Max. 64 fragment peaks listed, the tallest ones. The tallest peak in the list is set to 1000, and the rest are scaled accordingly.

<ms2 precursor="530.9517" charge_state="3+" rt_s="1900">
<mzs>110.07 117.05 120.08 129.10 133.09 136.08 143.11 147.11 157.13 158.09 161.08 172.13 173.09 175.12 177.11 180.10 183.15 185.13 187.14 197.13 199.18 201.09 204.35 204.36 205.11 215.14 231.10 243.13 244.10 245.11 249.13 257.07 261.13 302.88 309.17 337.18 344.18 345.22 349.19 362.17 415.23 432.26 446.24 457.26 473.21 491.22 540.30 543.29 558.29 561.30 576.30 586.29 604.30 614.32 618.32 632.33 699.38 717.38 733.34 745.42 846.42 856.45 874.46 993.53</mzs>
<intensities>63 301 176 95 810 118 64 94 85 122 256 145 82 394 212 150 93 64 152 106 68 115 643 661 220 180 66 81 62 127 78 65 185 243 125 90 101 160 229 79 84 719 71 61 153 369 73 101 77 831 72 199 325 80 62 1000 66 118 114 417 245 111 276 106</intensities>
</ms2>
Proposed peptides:
1) LM(ox)TEIIELAESGIR: 99%
Chemical formula: C68H119N17O24S
Calculated monoisotopic mass: 1589.8335 Da
Measured neutral mass: 1589.833 Da
Residues the ladder does not order: L1-M2, G12-I13
Fragment annotation: 157.13: LA-CO internal | 158.09: y1-NH3 | 173.09: AE-CO internal | 175.12: y1 | 185.13: LA internal | 197.13: b2-CH4SO | 201.09: AE internal | 215.14: EI-CO internal | 231.10: TE internal | 243.13: EI internal | 261.13: b2 | 344.18: TEI internal | 345.22: y3 | 362.17: b3 | 415.23: y4-NH3 | 432.26: y4 | 457.26: TEII internal | 473.21: b4-H2O | 491.22: b4 | 540.30: b5-CH4SO | 543.29: y5-H2O | 561.30: y5 | 576.30: a5 | 586.29: b5-H2O | 604.30: b5 | 614.32: y6-H2O | 632.33: y6 | 699.38: b6-H2O | 717.38: b6 | 745.42: y7 | 846.42: b7 | 856.45: y8-H2O | 874.46: y8

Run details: Source organism: Mus musculus. Recorded for this sample: genotype: wild type; treatment: anti-MCCA antibody pull-down. The protein sample was treated with trypsin for digestion. Setup: Q Exactive, HCD.